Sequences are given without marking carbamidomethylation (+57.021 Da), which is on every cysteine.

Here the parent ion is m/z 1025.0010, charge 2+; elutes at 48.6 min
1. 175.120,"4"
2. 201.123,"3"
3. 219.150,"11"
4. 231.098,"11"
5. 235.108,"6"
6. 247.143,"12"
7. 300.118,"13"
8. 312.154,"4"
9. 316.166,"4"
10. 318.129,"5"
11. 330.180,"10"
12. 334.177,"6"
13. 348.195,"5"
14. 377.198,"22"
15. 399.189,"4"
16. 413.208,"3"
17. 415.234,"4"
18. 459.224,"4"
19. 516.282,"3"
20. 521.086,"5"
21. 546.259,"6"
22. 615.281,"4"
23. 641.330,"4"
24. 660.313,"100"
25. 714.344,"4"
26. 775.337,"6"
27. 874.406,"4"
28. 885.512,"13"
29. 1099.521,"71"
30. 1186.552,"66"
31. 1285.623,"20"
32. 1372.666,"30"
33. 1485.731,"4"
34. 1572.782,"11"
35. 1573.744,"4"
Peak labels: {"175.120": "y1", "377.198": "y3", "660.313": "y6", "775.337": "y7", "874.406": "y8", "1099.521": "y10", "1186.552": "y11", "1285.623": "y12", "1372.666": "y13", "1485.731": "y14", "1572.782": "y15", "247.143": "b2", "348.195": "b3", "330.180": "b3-18", "459.224": "b4-18", "546.259": "b5-18", "219.150": "a2", "201.123": "int(VT)", "231.098": "int(TE)", "300.118": "int(TES-18)", "312.154": "int(VDP)", "318.129": "int(TES)"}
Call: FVTESLSVSPQVDPADMAR - very high, 99%
PTMs: none
Chemical formula: C88H141N23O31S
Mass error: -0.5 ppm
Matched intensity: 87%
Backbone bonds with an ion: 13 of 18
Protein's organism: Caulobacter vibrioides

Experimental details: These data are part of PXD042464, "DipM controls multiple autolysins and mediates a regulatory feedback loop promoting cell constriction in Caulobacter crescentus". Material from Caulobacter vibrioides was analysed. Conditions of this sample: strain: NA1000 derivative; material: cells; extract: anti-FLAG co-immunoprecipitation after formaldehyde crosslinking. The sample was digested using trypsin. The instrument in this experiment was Q Exactive Plus; ions were fragmented by HCD.